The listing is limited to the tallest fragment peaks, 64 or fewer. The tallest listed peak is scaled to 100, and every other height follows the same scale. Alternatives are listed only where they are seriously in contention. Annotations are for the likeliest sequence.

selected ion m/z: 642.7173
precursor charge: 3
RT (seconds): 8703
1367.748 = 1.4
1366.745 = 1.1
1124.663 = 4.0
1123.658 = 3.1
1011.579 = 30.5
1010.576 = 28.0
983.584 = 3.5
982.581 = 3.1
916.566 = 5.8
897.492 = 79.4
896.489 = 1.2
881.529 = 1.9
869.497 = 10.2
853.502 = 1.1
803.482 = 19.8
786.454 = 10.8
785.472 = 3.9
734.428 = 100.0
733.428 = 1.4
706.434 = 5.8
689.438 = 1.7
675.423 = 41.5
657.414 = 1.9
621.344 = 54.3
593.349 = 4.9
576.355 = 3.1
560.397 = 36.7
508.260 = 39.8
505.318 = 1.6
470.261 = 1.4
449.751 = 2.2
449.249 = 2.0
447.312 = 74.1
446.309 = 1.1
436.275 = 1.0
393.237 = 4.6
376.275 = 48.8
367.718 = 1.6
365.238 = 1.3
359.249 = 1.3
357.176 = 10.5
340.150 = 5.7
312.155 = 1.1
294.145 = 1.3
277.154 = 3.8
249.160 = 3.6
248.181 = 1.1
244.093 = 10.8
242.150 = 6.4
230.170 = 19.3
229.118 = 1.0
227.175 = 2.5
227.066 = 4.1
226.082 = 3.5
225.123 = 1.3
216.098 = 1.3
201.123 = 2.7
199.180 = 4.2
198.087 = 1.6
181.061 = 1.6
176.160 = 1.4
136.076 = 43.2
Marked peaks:
- imm Y, 136.076
- int. II-CO, 199.180
- int. DI-CO, 201.123
- int. QD-CO, 216.098
- int. II, 227.175
- int. DI, 229.118
- tag ion, 230.170
- int. LQ, 242.150
- int. QD, 244.093
- int. IY-CO, 249.160
- int. IY, 277.154
- int. LQD, 357.176
- y1-NH3, 359.249
- a1, 365.238
- y1, 376.275
- b1, 393.237
- y2, 447.312
- int. LLQD, 470.261
- b2, 508.260
- y3, 560.397
- a3, 593.349
- b3, 621.344
- y4-H2O, 657.414
- y4, 675.423
- a4, 706.434
- b4, 734.428
- y5-H2O, 785.472
- y5-NH3, 786.454
- y5, 803.482
- a5, 869.497
- b5, 897.492
- y6, 916.566
- a6, 982.581
- a6 isotope, 983.584
- b6, 1010.576
- b6 isotope, 1011.579
- b7, 1123.658
- b7 isotope, 1124.663
- b9, 1366.745
- b9 isotope, 1367.748
Likeliest peptide: (tmt)-YDIIYLLQDLAK(tmt)
Probability: 99%
Monoisotopic mass: 1925.1279 Da
Precursor mass error: +1.1 ppm
Matched intensity: 94%
Bonds covered: 11 of 11
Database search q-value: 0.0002
Species: Drosophila melanogaster
Order not fixed by the main ion series: none

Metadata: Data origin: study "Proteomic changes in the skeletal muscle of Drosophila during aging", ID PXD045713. Source organism: Drosophila melanogaster. The sample: run type: fraction series; strain: w1118; material: thorax (skeletal muscle), male; mixed conditions: age 1 week and 8 weeks; fraction: 13. Protease for the digest: trypsin. Acquisition: HCD on Orbitrap Fusion.